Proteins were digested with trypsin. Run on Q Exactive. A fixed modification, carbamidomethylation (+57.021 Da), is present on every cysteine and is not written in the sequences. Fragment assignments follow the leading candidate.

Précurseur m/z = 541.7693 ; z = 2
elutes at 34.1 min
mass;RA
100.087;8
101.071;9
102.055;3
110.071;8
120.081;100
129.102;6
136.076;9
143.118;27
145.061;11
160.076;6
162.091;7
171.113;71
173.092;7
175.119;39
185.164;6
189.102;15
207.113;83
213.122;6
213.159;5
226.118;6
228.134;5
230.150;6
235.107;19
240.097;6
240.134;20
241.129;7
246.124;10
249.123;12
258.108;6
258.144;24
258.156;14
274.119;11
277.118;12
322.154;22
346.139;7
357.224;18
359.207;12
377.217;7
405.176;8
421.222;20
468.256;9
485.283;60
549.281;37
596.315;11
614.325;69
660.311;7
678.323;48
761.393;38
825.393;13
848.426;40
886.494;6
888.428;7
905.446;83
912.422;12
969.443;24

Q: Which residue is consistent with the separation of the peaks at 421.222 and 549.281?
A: The gap amounts to 128.059; the matching residue is glutamine (Q) at residue mass 128.059.

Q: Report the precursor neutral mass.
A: From (m/z − 1.00728) × 2 we get 1081.524 Da.

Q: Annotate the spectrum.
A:
imm Q	101.071
imm E	102.055
imm F	120.081
a2	143.118
internal GS	145.061
b2	171.113
y1	175.119
internal SF-CO	207.113
internal QV	228.134
a3	230.150
internal SF	235.107
internal EQ-H2O	240.097
b3-H2O	240.134
internal FE-CO	249.123
internal EQ	258.108
b3	258.144
y2-CH4SO	258.156
internal FE	277.118
y2	322.154
y3-CH4SO	357.224
internal FEQ	405.176
y3	421.222
y4-CH4SO	485.283
y4	549.281
y5-CH4SO	614.325
y5-H2O	660.311
y5	678.323
y6-CH4SO	761.393
y6	825.393
y7-CH4SO	848.426
y8-CH4SO	905.446
y7	912.422
y8	969.443

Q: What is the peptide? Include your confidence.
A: LGSFEQVM[Oxidation]R
Conf.: near certain, 99%
Alternatives: none close

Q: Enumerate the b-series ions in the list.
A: b2 and b3.